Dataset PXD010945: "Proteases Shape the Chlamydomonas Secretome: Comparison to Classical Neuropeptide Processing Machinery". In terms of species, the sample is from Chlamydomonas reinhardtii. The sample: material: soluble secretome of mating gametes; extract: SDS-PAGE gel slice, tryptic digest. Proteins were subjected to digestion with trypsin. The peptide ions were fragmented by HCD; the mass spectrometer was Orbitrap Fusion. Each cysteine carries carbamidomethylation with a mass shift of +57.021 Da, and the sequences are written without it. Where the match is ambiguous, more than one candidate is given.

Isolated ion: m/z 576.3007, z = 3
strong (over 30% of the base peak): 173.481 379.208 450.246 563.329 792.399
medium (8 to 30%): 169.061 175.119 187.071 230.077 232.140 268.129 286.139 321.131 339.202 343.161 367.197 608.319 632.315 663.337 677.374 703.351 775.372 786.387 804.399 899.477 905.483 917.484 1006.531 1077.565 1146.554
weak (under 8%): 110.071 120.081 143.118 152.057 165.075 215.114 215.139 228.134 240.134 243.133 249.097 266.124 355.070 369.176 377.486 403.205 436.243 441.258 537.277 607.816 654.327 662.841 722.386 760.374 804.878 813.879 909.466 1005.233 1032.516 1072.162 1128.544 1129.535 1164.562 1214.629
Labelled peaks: 175.119: y1, 232.140: y2, 379.208: y3, 450.246: y4, 563.329: y5, 677.374: y6, 792.399: y7, 905.483: y8, 1006.531: y9, 1077.565: y10, 1214.629: y11, 607.816: y11++, 187.071: b2, 286.139: b3, 1164.562: b11, 215.114: y2-NH3, 775.372: y7-NH3, 662.841: y12-H2O++, 663.337: y12-NH3++, 169.061: b2-H2O, 268.129: b3-H2O, 367.197: b4-H2O, 632.315: b6-H2O, 703.351: b7-H2O, 804.399: b8-H2O, 917.484: b9-H2O, 1032.516: b10-H2O, 1146.554: b11-H2O, 215.139: int(TI), 228.134: int(VQ), 230.077: int(N(deam)N), 266.124: int(QH), 343.161: int(IN(deam)N), 110.071: imm(H), 120.081: imm(F), 608.319: y11++ iso1
Candidates:
* EGVVQHATIN(deam)NLAFGR	0.98
Modified residues: deamidation on N10; Molecular formula: C75H119N23O24; Matched intensity: 70%; Neutral mass: 1725.880 Da; Residues the ladder does not order: E1-G2, V4-Q5